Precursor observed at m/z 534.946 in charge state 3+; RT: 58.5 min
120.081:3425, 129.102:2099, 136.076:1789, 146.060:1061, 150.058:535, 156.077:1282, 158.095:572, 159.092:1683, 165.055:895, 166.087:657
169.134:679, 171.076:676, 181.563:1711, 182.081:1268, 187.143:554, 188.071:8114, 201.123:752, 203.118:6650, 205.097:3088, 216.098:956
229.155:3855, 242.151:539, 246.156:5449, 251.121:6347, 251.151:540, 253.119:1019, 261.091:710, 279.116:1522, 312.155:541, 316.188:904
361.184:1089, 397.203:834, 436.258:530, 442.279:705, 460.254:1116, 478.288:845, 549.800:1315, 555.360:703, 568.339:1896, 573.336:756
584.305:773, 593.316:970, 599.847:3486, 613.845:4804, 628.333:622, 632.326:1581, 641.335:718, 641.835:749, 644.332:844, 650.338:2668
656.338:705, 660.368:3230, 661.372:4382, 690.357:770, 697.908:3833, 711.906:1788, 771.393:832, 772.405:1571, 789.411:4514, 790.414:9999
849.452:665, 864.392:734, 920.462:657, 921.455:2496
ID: TNAKRIEGLDSNVW
Est. probability: 0.90
Next best: none close
Modifications: none
Monoisotopic mass: 1601.8162 Da
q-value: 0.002
From protein: Kynurenine--oxoglutarate transaminase 3 (KYAT3, Q6YP21)
Position in protein: 40-53
Protein's organism: Homo sapiens
Observed mass: 1601.816 Da
Peaks accounted for: 205.097 -> y1 | 650.338 -> b12²⁺ | 159.092 -> W immonium | 549.800 -> b10²⁺ | 593.316 -> b11²⁺ | 216.098 -> b2 | 584.305 -> b11-H2O²⁺ | 641.835 -> b12-H2O²⁺+i | 641.335 -> b12-H2O²⁺

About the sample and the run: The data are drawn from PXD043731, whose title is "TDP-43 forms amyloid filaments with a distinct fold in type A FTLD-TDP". The sample is from Homo sapiens. The proteins underwent chymotrypsin digestion. Spectra were recorded on Orbitrap Eclipse using HCD fragmentation.